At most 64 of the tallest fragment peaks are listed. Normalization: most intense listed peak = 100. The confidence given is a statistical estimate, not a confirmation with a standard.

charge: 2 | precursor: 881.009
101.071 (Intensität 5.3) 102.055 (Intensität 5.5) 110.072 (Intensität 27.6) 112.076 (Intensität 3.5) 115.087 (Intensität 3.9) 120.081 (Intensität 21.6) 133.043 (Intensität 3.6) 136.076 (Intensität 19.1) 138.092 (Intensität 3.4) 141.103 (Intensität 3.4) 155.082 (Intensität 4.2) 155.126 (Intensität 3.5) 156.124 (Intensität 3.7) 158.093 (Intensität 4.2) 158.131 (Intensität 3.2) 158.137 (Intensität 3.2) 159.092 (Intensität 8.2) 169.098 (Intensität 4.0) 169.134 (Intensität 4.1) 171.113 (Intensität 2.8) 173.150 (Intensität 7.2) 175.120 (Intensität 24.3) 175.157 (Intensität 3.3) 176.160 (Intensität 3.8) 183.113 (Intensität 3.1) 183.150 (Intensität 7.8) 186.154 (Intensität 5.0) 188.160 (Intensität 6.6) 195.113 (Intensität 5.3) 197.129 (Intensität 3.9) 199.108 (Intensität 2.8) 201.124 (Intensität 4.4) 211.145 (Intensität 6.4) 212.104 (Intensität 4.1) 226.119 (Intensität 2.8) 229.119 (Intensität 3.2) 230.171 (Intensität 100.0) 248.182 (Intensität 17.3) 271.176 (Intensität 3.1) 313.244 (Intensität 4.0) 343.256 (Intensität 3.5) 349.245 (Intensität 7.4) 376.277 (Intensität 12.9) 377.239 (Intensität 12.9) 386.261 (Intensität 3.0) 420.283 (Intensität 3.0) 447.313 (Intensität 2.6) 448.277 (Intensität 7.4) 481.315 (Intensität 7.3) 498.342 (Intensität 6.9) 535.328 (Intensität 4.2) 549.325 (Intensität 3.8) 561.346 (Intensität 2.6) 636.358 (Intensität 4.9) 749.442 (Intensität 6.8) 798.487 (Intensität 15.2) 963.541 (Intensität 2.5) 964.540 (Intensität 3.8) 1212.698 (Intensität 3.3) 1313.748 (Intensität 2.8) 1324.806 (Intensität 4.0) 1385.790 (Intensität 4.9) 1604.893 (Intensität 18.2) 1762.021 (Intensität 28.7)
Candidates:
1) (tmt)-FATSLVDNSVPLLR, probability 99%
Modifications: a TMT 6/10/11-plex tag on the N-terminus | Calculated mass: 1760.0035 Da | Share of listed intensity explained: 45% | Bond coverage: 8 of 13 | From protein: E3 ubiquitin-protein ligase RNF213 (RNF213, Q63HN8) | Measured neutral mass: 1760.003 Da
Interpreted peaks:
120.081	imm(F)
158.093	y1-17
175.120	y1
230.171	whole tag
271.176	y2-17
349.245	a1
377.239	b1
420.283	a2
448.277	b2
481.315	y4-17
498.342	y4
549.325	b3
636.358	b4
749.442	b5
798.487	y7
963.541	b7
1212.698	y11
1313.748	y12

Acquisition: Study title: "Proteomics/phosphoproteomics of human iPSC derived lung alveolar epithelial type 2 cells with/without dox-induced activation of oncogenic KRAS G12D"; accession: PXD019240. Material from Homo sapiens was analysed. The protease used was trypsin. Instrument = Q Exactive HF-X. Multiply charged fragments may be listed at their singly charged m/z, since the data were charge-deconvoluted.